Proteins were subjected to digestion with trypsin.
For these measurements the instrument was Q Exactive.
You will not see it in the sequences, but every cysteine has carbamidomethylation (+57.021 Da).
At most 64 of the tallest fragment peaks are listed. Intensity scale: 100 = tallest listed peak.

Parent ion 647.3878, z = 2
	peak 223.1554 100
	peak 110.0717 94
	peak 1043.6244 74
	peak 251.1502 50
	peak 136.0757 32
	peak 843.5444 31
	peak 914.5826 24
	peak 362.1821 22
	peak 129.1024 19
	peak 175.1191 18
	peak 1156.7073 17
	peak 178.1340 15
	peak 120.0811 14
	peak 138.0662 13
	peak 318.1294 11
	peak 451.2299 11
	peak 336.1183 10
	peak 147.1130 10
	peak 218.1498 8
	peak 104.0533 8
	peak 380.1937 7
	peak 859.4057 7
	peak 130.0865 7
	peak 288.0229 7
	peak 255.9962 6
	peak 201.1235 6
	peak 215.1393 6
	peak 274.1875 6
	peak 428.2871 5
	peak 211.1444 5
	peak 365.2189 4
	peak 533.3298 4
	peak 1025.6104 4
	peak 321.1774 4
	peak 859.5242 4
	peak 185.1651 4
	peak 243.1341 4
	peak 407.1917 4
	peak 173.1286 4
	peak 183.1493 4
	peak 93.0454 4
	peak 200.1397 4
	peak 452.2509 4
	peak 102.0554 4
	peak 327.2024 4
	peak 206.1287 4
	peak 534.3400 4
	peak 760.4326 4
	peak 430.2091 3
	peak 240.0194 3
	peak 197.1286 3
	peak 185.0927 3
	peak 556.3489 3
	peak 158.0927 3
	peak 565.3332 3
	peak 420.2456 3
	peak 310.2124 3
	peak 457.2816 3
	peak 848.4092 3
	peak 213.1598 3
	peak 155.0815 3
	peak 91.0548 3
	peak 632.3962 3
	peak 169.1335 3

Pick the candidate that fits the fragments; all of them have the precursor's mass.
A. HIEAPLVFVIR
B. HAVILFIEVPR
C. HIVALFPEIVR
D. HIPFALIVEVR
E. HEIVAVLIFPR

It's A: HIEAPLVFVIR.

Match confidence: 0.98
Fragment assignments: 102.0554 imm. E; 110.0717 imm. H; 120.0811 imm. F; 158.0927 y1-NH3; 175.1191 y1; 183.1493 internal-PL-CO; 185.1651 internal-LV-CO; 211.1444 internal-PL; 213.1598 internal-LV; 215.1393 internal-IE-CO; 223.1554 a2; 243.1341 internal-IE; 251.1502 b2; 310.2124 internal-PLV; 362.1821 b3-H2O; 380.1937 b3; 451.2299 b4; 457.2816 internal-PLVF; 534.3400 y4; 556.3489 internal-PLVFV; 760.4326 b7; 843.5444 y7; 914.5826 y8; 1025.6104 y9-H2O; 1043.6244 y9; 1156.7073 y10